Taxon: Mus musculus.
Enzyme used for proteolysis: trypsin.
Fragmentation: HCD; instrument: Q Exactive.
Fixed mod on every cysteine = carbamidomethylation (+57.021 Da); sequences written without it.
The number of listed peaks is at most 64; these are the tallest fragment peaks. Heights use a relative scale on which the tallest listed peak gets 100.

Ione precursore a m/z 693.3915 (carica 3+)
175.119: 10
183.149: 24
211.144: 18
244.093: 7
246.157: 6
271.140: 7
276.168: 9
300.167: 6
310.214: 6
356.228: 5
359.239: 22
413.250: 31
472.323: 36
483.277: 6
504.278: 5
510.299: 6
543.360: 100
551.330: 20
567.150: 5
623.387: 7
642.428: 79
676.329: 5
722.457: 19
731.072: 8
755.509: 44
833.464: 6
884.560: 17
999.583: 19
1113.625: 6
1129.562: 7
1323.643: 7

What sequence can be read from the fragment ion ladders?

Precursor m/z = 693.3915, charge = 3+, neutral mass = 2077.153 Da.

y-ion series, C-terminus onward, starting at 19.018 (water plus a proton):
y1 175.119: +156.101 = R
y2 246.157: +71.038 = A
y3 359.239: +113.082 = L/I
y4 472.323: +113.084 = L/I
y5 543.360: +71.037 = A
y6 642.428: +99.068 = V
y7 755.509: +113.081 = L/I
y8 884.560: +129.051 = E
y9 999.583: +115.023 = D
y10 1113.625: +114.042 = N
MH+ exceeds the last y ion by 964.53, corresponding to a stretch that the mass alone does not identify

b-ion series, N-terminus onward, starting at 1.007 (a proton):
b2 300.167: +299.160 = a gap, perhaps L/I + W
b3 413.250: +113.083 = L/I
b4 510.299: +97.049 = P
b5 623.387: +113.088 = L/I
b6 722.457: +99.070 = V
b(n) 1323.643: +601.186 = a stretch that the mass alone does not identify

Given the precursor mass, the b ion at 722.457 and the y ion at 1113.625 break bonds that are 243.09 apart: a gap, perhaps D + Q, or E + N, or G + W

Sequence with mass gaps: {299.160}LPLV{243.09}NDELVALLAR. L stands for leucine or isoleucine, which have the same mass.

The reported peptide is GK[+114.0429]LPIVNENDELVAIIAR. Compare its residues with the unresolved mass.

GK[+114.0429] accounts for the 299.160 gap (calc. 299.159).
NE accounts for the 243.09 gap (calc. 243.086).
Total: 2077.153 Da calculated, 2077.153 Da from the precursor.

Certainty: near certain, 99%
Peak assignments: 175.12 [y1+], 183.15 [internal-LP-CO], 211.14 [internal-LP], 244.09 [internal-NE], 246.16 [y2+], 300.17 [b2+], 310.21 [internal-PIV], 356.23 [internal-K[+114.0429]L], 359.24 [y3+], 413.25 [b3+], 472.32 [y4+], 483.28 [b8++], 510.30 [b4+], 543.36 [y5+], 623.39 [b5+], 642.43 [y6+], 722.46 [b6+], 755.51 [y7+], 833.46 [y15++], 884.56 [y8+], 999.58 [y9+], 1113.63 [y10+], 1323.64 [b11+]